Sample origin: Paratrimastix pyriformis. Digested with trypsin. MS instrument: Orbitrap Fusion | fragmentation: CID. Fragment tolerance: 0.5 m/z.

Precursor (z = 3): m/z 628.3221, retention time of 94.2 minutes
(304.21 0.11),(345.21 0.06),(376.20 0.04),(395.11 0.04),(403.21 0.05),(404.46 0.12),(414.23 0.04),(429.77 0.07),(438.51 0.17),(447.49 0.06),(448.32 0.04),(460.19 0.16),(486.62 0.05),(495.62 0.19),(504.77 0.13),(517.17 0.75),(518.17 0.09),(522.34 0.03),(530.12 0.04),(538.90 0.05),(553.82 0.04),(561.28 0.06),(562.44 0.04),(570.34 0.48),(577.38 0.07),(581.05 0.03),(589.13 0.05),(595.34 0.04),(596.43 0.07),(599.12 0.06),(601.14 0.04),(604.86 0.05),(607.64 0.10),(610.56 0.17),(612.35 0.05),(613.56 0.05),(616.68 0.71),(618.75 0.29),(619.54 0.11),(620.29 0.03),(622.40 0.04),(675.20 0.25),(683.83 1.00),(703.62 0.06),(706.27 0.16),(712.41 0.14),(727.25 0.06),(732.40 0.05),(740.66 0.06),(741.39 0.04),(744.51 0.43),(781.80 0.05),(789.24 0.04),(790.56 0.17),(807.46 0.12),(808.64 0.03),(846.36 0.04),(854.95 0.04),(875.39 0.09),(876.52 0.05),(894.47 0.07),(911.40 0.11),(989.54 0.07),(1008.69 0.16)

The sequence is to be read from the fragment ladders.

Precursor neutral mass is 1881.944 Da (m/z 628.3221, charge state 3+).

The y ladder begins at 19.018 (water plus a proton) and is read from the C-terminus:
y2 304.21: +285.19 = tentatively E + R, or V + W, order unknown
y3 403.21: +99.00 = V
y4 460.19: +56.98 = G
y5 517.17: +56.98 = G
y7 744.51: +227.34 = tentatively A + R, or L/I + N, or Q + V, order unknown
y8 875.39: +130.88 = M
y9 989.54: +114.15 = N
MH+ exceeds the last y ion by 893.41, corresponding to an unread stretch

With a proton (1.007) as the starting point, the b ladder from the N-terminus reads:
b2 414.23: +413.22 = tentatively A + L/I, or P + S, after taking off the terminal +229.16, order unknown
b3 577.38: +163.15 = Y
b4 706.27: +128.89 = E
b5 807.46: +101.19 = T
b6 894.47: +87.01 = S
b7 1008.69: +114.22 = N

The steps fix <gap 413.22>YETSNM<gap 227.34>GGV<gap 285.19>, where a mass stands for residues that they leave open.

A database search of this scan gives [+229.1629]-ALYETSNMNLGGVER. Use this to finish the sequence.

The gap of 413.22 is [+229.1629]-AL, calculated 413.284.
The gap of 227.34 is NL, calculated 227.127.
The gap of 285.19 is ER, calculated 285.144.
Total: 1881.946 Da calculated, 1881.944 Da from the precursor.

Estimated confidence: 99%
Assignments: {"y2": 304.21, "y3": 403.21, "b5^2": 404.46, "b2": 414.23, "y8^2": 438.51, "y4": 460.19, "y9^2 or b7-18^2": 495.62, "b7^2": 504.77, "y5": 517.17, "y5 iso1": 518.17, "y10^2": 538.90, "b8^2": 570.34, "b3": 577.38, "y6-18": 612.35, "b10^2": 683.83, "b4": 706.27, "b11^2": 712.41, "y7": 744.51, "b13^2": 790.56, "b5": 807.46, "b5 iso1": 808.64, "y8": 875.39, "b6": 894.47, "y9": 989.54, "b7": 1008.69}